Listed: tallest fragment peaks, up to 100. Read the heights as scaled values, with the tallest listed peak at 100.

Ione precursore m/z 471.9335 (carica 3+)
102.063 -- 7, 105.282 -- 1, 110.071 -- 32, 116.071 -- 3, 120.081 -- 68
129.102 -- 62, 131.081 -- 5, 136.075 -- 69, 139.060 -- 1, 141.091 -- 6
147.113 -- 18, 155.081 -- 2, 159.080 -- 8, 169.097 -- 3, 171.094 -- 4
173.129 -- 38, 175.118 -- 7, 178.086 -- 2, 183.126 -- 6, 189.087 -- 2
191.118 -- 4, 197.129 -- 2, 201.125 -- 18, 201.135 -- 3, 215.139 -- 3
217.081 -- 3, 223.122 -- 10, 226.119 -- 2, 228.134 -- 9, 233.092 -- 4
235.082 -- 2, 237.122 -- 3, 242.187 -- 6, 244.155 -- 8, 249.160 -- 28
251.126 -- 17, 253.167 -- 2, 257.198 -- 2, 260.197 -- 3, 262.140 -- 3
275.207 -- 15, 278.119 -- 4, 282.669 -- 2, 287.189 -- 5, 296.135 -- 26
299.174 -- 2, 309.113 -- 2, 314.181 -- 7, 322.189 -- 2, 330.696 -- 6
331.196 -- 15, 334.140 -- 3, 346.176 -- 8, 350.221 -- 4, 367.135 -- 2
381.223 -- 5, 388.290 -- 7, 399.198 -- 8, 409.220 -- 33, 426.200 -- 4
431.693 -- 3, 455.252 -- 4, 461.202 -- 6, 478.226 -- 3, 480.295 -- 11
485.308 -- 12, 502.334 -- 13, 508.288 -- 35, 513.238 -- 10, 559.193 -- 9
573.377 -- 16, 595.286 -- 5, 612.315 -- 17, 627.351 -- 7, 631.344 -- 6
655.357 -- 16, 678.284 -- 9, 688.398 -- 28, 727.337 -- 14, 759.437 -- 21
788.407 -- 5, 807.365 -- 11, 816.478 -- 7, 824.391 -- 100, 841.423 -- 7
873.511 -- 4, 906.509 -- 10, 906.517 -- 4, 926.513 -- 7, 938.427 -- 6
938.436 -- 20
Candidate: SAHLVFADANIKK
ID confidence: very strong
Modified residues: none
Elemental formula: C64H104N18O18
Calculated monoisotopic mass: 1412.7776 Da
Error: +0.8 ppm
Explained intensity: 43%
Cleavages seen: 10 of 12
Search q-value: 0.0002
Order taken from the database: S1-H3
Annotation:
- immonium H, 110.071
- immonium F, 120.081
- y1-H2O, 129.102
- a2, 131.081
- y1, 147.113
- y2-H2O, 257.198
- y2, 275.207
- y5(2+), 287.189
- b3, 296.135
- internal ANI, 299.174
- internal AHL, 322.189
- internal FAD, 334.140
- internal HLV, 350.221
- a4, 381.223
- y3, 388.290
- b4, 409.220
- a5, 480.295
- y4-NH3, 485.308
- y4, 502.334
- b5, 508.288
- y5, 573.377
- b6, 655.357
- y6, 688.398
- y7, 759.437
- b8, 841.423
- y8, 906.509
Another precursor seems to contribute: IYSLNPDVNHDK [z=3] - y2 262.140, y3 399.198, y4 513.238, y5 612.315, y6 727.337, y7 824.391, y8 938.436

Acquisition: Protease for the digest: trypsin.